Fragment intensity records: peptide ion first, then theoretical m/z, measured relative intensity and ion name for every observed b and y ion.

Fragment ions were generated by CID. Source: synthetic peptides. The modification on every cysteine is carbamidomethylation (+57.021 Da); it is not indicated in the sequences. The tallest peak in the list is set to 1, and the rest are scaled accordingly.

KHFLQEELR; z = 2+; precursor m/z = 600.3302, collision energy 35
(1071.558 0.088) y8
(1025.542 0.020) b8
(934.499 0.171) y7
(912.457 0.253) b7
(787.431 0.087) y6
(783.415 0.009) b6
(674.347 0.024) y5
(654.372 0.012) b5
(546.288 0.044) y4
(536.283 1.000) y8(2+)
(526.314 0.020) b4
(513.274 0.005) b8(2+)
(417.246 0.018) y3
(413.230 0.009) b3
(394.219 0.001) y6(2+)
(392.211 0.001) b6(2+)
(337.677 0.003) y5(2+)
(327.690 0.001) b5(2+)
(288.203 0.205) y2
(266.161 0.016) b2
(263.660 0.001) b4(2+)
(175.119 0.012) y1

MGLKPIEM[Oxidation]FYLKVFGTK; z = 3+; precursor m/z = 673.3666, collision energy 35
(1588.844 0.016) y13
(1467.774 0.002) b12
(1378.708 0.016) y11
(1339.679 0.047) b11
(1249.665 0.037) y10
(1226.595 0.042) b10
(1102.630 0.101) y9
(1063.531 0.111) b9
(955.561 0.212) y8
(944.026 0.422) y16(2+)
(936.494 0.153) b16(2+)
(916.463 0.103) b8
(915.515 0.109) y15(2+)
(885.970 0.033) b15(2+)
(858.973 0.393) y14(2+)
(857.459 0.064) b14(2+)
(794.926 1.000) y13(2+)
(792.498 0.335) y7
(783.925 0.086) b13(2+)
(769.428 0.196) b7
(746.399 0.084) y12(2+)
(734.391 0.061) b12(2+)
(689.857 0.100) y11(2+)
(679.414 0.145) y6
(640.385 0.134) b6
(625.336 0.220) y10(2+)
(551.319 0.260) y5
(532.269 0.245) b9(2+)
(527.301 0.031) b5
(478.284 0.073) y8(2+)
(458.735 0.060) b8(2+)
(452.250 0.143) y4
(430.248 0.061) b4
(396.753 0.034) y7(2+)
(385.217 0.028) b7(2+)
(340.211 0.053) y6(2+)
(320.696 0.005) b6(2+)
(305.182 0.038) y3
(302.153 0.095) b3
(276.163 0.015) y5(2+)
(264.154 0.005) b5(2+)
(248.160 0.018) y2
(189.069 0.001) b2

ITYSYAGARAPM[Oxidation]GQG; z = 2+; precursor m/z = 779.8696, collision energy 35
(1445.648 0.001) y14
(1355.641 0.036) b13
(1344.600 0.026) y13
(1298.620 0.088) b12
(1181.537 0.097) y12
(1151.584 0.020) b11
(1094.505 0.116) y11
(1054.532 1.000) b10
(983.495 0.617) b9
(931.441 0.543) y10
(860.404 0.633) y9
(827.393 0.066) b8
(803.383 0.160) y8
(756.356 0.034) b7
(742.354 0.793) b14(2+)
(732.346 0.374) y7
(723.328 0.037) y14(2+)
(699.335 0.103) b6
(678.324 0.039) b13(2+)
(672.804 0.296) y13(2+)
(649.814 0.066) b12(2+)
(628.298 0.084) b5
(591.272 0.027) y12(2+)
(576.296 0.471) b11(2+)
(576.245 0.471) y6
(547.756 0.015) y11(2+)
(505.208 0.585) y5
(492.251 0.003) b9(2+)
(466.224 0.011) y10(2+)
(465.234 0.034) b4
(408.155 0.015) y4
(402.195 0.007) y8(2+)
(378.202 0.007) b3
(261.119 0.010) y3

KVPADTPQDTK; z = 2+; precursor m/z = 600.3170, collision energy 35
(1071.532 0.048) y10
(1053.521 0.022) b10
(972.463 1.000) y9
(952.473 0.200) b9
(875.411 0.017) y8
(837.446 0.007) b8
(804.373 0.046) y7
(709.388 0.003) b7
(689.346 0.160) y6
(588.299 0.092) y5
(536.269 0.366) y10(2+)
(527.264 0.021) b10(2+)
(511.287 0.093) b5
(486.735 0.664) y9(2+)
(438.209 0.017) y8(2+)
(396.261 0.004) b4
(355.198 0.005) b7(2+)
(256.147 0.005) b5(2+)
(248.160 0.117) y2
(228.171 0.100) b2

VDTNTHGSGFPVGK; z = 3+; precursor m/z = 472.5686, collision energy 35
(1113.496 0.003) b11
(1100.548 0.001) y11
(1016.443 0.003) b10
(986.505 0.002) y10
(885.458 0.005) y9
(869.375 0.003) b9
(812.353 0.003) b8
(748.399 0.030) y8
(725.321 0.001) b7
(691.377 0.006) y7
(668.300 0.007) b6
(658.815 0.672) y13(2+)
(635.297 0.009) b13(2+)
(606.786 0.013) b12(2+)
(604.345 0.018) y6
(601.302 1.000) y12(2+)
(557.252 0.021) b11(2+)
(550.778 0.099) y11(2+)
(547.324 0.013) y5
(531.241 0.010) b5
(508.725 0.015) b10(2+)
(493.756 0.044) y10(2+)
(443.233 0.032) y9(2+)
(435.191 0.021) b9(2+)
(430.193 0.012) b4
(406.680 0.015) b8(2+)
(400.255 0.053) y4
(363.164 0.030) b7(2+)
(346.192 0.031) y7(2+)
(334.654 0.008) b6(2+)
(316.150 0.041) b3
(303.203 0.022) y3
(274.166 0.004) y5(2+)
(215.103 0.107) b2
(204.134 0.015) y2
(200.631 0.005) y4(2+)
(152.105 0.001) y3(2+)
(147.113 0.002) y1

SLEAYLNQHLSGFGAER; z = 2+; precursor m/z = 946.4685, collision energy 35
(1717.818 0.104) b16
(1691.814 0.019) y15
(1588.775 0.045) b15
(1562.771 0.052) y14
(1517.738 0.036) b14
(1491.734 0.159) y13
(1460.717 0.167) b13
(1328.671 0.452) y12
(1313.648 0.056) b12
(1256.627 0.216) b11
(1215.587 0.873) y11
(1169.595 0.455) b10
(1101.544 0.367) y10
(1056.511 0.272) b9
(973.485 0.839) y9
(919.452 0.129) b8
(902.952 0.095) y16(2+)
(859.413 0.011) b16(2+)
(846.410 0.281) y15(2+)
(836.426 0.657) y8
(794.891 0.007) b15(2+)
(791.393 0.029) b7
(781.889 0.440) y14(2+)
(759.373 0.005) b14(2+)
(746.371 0.200) y13(2+)
(723.342 1.000) y7
(677.350 0.055) b6
(664.839 0.113) y12(2+)
(657.328 0.010) b12(2+)
(636.310 0.371) y6
(628.817 0.008) b11(2+)
(608.297 0.050) y11(2+)
(585.301 0.004) b10(2+)
(579.289 0.093) y5
(564.266 0.069) b5
(551.275 0.004) y10(2+)
(487.246 0.017) y9(2+)
(432.220 0.184) y4
(401.203 0.055) b4
(375.199 0.026) y3
(330.166 0.031) b3
(304.162 0.019) y2

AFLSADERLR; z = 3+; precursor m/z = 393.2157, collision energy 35
(846.443 0.001) y7
(688.374 0.002) y5
(605.293 0.016) b6
(573.347 0.002) y4
(553.801 0.037) y9(2+)
(502.264 0.002) b9(2+)
(490.266 0.003) b5
(480.267 1.000) y8(2+)
(444.304 0.001) y3
(423.725 0.147) y7(2+)
(419.229 0.007) b4
(380.209 0.031) y6(2+)
(344.690 0.008) y5(2+)
(332.197 0.032) b3
(288.203 0.008) y2
(287.177 0.087) y4(2+)
(222.656 0.002) y3(2+)
(219.113 0.135) b2
(175.119 0.006) y1
(144.605 0.001) y2(2+)

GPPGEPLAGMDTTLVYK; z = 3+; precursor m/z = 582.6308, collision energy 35
(1437.729 0.007) y13
(1337.641 0.010) b14
(1224.557 0.004) b13
(1123.509 0.012) b12
(1098.550 0.014) y10
(1027.513 0.105) y9
(1022.461 0.017) b11
(970.491 0.037) y8
(907.434 0.141) b10
(844.932 0.019) y16(2+)
(839.451 0.237) y7
(796.405 0.917) y15(2+)
(776.394 1.000) b9
(747.879 0.090) y14(2+)
(724.424 0.116) y6
(719.372 0.881) b8
(719.368 0.881) y13(2+)
(654.847 0.289) y12(2+)
(648.335 0.855) b7
(623.376 0.066) y5
(549.779 0.195) y10(2+)
(535.251 0.170) b6
(522.329 0.100) y4
(514.260 0.160) y9(2+)
(485.749 0.043) y8(2+)
(438.198 0.998) b5
(420.229 0.094) y7(2+)
(409.245 0.117) y3
(362.716 0.025) y6(2+)
(312.192 0.024) y5(2+)
(310.176 0.240) y2
(309.156 0.043) b4
(252.134 0.101) b3

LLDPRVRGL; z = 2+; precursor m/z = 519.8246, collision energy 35
(925.558 0.001) y8
(907.547 0.002) b8
(850.526 0.001) b7
(812.474 0.002) y7
(697.447 0.002) y6
(694.425 0.001) b6
(600.394 0.001) y5
(595.356 0.002) b5
(463.283 0.047) y8(2+)
(454.277 0.019) b8(2+)
(444.293 0.010) y4
(439.255 0.003) b4
(425.767 0.012) b7(2+)
(406.741 0.005) y7(2+)
(349.227 1.000) y6(2+)
(345.224 0.001) y3
(342.202 0.004) b3
(300.701 0.003) y5(2+)
(298.182 0.001) b5(2+)
(227.175 0.003) b2
(189.123 0.001) y2